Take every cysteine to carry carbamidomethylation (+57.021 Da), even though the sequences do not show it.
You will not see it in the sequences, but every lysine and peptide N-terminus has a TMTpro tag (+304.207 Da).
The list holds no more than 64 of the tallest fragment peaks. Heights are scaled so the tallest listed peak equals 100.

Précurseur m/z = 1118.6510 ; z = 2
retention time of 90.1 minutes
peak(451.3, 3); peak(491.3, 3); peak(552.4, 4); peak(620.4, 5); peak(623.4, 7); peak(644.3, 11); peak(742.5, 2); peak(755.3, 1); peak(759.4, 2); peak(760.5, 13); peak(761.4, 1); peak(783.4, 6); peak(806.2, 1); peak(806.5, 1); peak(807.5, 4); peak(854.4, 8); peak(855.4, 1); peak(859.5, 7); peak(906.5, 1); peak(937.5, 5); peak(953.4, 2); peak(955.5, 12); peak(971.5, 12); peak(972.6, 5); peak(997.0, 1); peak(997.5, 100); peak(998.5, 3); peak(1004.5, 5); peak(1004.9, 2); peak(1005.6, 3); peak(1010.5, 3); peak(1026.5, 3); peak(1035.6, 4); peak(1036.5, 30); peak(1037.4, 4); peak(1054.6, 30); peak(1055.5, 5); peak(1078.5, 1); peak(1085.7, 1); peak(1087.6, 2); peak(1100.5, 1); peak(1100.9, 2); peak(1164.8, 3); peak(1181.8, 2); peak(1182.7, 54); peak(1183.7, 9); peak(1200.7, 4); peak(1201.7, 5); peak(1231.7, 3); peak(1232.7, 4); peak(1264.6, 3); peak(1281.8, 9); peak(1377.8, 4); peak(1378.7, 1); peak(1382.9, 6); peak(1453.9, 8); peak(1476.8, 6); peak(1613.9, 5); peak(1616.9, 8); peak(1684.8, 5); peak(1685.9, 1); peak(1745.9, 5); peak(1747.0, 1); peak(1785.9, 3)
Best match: WEYATVPLLVHATK
ID confidence: secure
PTMs: only the fixed ones
Elemental formula: C94[13C]14H168N20[15N]4O26
Theoretical neutral mass: 2235.2913 Da
Precursor error: -1.7 ppm
Explained intensity: 62%
Cleavages seen: 12 of 13
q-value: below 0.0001
Observed mass: 2235.287 Da
Order taken from the database: P7-L8
Matched peaks:
451.3,y1
491.3,b1
552.4,y2
620.4,b2
623.4,y3
755.3,a3
760.5,y4
761.4,y4 M+1
783.4,b3
807.5,b11++
854.4,b4
855.4,b4 M+1
859.5,y5
937.5,b5-H2O
955.5,b5
972.6,y6
1026.5,a6
1036.5,b6-H2O
1037.4,b6-H2O M+1
1054.6,b6
1055.5,b6 M+1
1164.8,y8-H2O
1182.7,y8
1183.7,y8 M+1
1264.6,b8
1281.8,y9
1377.8,b9
1378.7,b9 M+1
1382.9,y10
1453.9,y11
1476.8,b10
1613.9,b11
1616.9,y12
1684.8,b12
1685.9,b12 M+1
1745.9,y13
1747.0,y13 M+1
1785.9,b13

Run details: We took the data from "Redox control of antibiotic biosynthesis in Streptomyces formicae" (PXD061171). The sample originates from Streptomyces formicae. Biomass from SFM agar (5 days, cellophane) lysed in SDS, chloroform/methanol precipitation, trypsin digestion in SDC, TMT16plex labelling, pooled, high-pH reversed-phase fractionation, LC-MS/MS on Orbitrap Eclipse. Conditions of this sample: material: whole-cell biomass; medium: SFM agar; time: 5 days growth. The proteins were cleaved with trypsin. Spectra were acquired by CID fragmentation; the instrument was Orbitrap Eclipse. Fragment masses are of low resolution, good to about 0.5 m/z.